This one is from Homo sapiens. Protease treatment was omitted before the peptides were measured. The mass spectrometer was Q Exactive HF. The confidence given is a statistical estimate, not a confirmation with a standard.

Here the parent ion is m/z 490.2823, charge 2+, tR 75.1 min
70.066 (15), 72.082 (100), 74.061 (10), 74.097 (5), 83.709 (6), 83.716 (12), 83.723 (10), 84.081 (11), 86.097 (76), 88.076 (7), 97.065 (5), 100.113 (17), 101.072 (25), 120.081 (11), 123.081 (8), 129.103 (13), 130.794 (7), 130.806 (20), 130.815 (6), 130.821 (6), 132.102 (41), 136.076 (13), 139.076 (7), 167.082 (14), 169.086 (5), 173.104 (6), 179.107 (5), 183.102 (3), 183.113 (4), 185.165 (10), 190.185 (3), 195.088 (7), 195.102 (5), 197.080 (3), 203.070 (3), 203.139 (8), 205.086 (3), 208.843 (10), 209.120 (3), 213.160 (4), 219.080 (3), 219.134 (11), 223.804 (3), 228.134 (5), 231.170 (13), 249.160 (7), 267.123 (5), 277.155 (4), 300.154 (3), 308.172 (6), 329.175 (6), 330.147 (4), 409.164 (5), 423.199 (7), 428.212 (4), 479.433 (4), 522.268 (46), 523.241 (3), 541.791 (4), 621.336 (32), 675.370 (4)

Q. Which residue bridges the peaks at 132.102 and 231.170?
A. With a residue mass of 99.068, valine (V) matches the gap of 99.068.

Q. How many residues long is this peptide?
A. It contains 9 residues.

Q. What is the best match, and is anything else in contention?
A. GHIDVVQVL
Confidence in the match: 99%
Close rivals: none

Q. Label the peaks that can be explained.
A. 72.08 -> immonium V, 86.10 -> immonium L/I, 101.07 -> immonium Q, 132.10 -> y1, 195.09 -> b2, 213.16 -> y2-H2O, 228.13 -> int(VQ), 231.17 -> y2, 308.17 -> b3, 423.20 -> b4, 522.27 -> b5, 621.34 -> b6